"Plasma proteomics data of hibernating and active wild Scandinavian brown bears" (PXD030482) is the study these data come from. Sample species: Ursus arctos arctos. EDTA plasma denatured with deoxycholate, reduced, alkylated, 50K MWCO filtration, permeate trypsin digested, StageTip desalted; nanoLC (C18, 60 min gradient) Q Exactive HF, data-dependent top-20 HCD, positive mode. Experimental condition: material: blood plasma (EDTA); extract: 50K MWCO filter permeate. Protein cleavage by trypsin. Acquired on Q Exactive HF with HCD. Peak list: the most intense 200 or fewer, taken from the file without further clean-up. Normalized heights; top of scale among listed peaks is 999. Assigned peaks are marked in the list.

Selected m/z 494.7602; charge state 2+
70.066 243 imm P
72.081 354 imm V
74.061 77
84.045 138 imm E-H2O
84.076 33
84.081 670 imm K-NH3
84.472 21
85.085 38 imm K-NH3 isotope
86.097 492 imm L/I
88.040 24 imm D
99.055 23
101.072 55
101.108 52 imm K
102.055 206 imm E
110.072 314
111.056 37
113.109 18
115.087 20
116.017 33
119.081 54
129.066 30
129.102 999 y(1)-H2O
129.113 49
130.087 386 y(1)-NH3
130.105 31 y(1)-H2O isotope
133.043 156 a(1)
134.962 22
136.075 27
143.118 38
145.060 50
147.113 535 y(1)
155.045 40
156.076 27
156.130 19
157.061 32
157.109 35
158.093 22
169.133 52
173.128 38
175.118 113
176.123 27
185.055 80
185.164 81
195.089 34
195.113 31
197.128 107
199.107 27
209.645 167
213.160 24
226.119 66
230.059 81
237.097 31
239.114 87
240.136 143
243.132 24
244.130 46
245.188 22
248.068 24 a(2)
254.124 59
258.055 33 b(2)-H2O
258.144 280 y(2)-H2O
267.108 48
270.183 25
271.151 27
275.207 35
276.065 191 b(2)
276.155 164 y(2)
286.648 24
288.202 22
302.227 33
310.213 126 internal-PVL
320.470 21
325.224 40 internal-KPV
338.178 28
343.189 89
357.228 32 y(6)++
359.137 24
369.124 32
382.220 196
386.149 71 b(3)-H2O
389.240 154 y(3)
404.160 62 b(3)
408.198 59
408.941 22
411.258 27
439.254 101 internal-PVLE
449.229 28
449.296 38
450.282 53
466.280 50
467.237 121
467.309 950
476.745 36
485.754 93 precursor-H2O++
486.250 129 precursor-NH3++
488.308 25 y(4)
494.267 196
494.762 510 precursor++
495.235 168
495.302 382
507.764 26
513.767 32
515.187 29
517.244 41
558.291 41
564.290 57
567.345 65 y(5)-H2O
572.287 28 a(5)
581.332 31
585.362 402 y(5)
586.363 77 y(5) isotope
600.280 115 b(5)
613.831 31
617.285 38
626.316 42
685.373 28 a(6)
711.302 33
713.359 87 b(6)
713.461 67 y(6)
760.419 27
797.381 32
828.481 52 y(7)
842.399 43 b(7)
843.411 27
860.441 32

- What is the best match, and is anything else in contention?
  {"C(+57.02)DKPVLEK": "99%"}

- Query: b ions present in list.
  b2, b3, b5, b6 and b7.